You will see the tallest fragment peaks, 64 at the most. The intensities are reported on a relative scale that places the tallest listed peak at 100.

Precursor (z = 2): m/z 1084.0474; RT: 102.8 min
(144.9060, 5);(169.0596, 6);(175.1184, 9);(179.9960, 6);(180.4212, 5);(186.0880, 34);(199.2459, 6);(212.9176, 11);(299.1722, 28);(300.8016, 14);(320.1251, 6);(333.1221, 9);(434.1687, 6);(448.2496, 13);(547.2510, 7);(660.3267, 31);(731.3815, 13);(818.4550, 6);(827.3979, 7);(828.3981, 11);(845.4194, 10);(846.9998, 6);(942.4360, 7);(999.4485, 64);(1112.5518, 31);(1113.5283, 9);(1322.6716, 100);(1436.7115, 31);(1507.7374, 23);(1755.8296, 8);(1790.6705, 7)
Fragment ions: 175.1184 -> y1 +R | 448.2496 -> y4 +TTA | 942.4360 -> y10 | 999.4485 -> y11 +G | 1112.5518 -> y12 +I | 1755.8296 -> y18 | 186.0880 -> b2 +GQ | 299.1722 -> b3 +I | 660.3267 -> b6 +LTM[Oxidation] | 731.3815 -> b7 +A | 845.4194 -> b8 +N | 1322.6716 -> b13 | 1436.7115 -> b15 +GG | 1507.7374 -> b16 +A | 169.0596 -> b2-NH3 | 827.3979 -> b8-H2O | 828.3981 -> b8-NH3 | 320.1251 -> int. TM[Oxidation]A | 333.1221 -> int. M[Oxidation]AN | 434.1687 -> int. TM[Oxidation]AN
What it could be:
1) GQILTM[Oxidation]ANPIIGN[Ammonia-loss]GGAPDTTAR	0.50

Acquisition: Organism(s): Rattus norvegicus. Sample details: strain: Sprague-Dawley; material: liver; treatment: none (standard diet alone); dose: 0 mg/kg body weight; medium: standard diet; time: 12 weeks. Proteolysis was carried out with trypsin. The measurements used Q Exactive as the mass spectrometer and HCD for fragmentation.